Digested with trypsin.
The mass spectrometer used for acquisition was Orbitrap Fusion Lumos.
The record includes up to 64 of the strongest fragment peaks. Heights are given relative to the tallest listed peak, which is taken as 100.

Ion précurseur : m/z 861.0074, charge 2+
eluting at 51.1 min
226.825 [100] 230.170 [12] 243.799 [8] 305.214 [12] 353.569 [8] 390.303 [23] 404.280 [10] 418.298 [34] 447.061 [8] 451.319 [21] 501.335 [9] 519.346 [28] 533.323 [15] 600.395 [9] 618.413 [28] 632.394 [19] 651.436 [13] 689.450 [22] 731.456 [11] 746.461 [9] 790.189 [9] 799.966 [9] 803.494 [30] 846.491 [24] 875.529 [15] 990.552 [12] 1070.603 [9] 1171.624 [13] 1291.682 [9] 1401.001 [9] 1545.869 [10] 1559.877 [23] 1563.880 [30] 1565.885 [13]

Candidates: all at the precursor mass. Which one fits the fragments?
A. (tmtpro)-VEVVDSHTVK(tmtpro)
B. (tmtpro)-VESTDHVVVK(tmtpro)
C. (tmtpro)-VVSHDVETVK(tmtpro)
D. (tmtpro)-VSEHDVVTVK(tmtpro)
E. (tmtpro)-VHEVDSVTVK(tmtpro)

A, peptide (tmtpro)-VEVVDSHTVK(tmtpro). Per candidate, the matched b and y ions number 10 for A, 4 for B, 4 for C, 4 for D and 4 for E.

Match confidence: near certain
Explained peaks: 305.214 (whole tag), 404.280 (b1), 451.319 (y1), 533.323 (b2), 632.394 (b3), 651.436 (y3), 731.456 (b4), 846.491 (b5), 875.529 (y5), 990.552 (y6), 1171.624 (b8)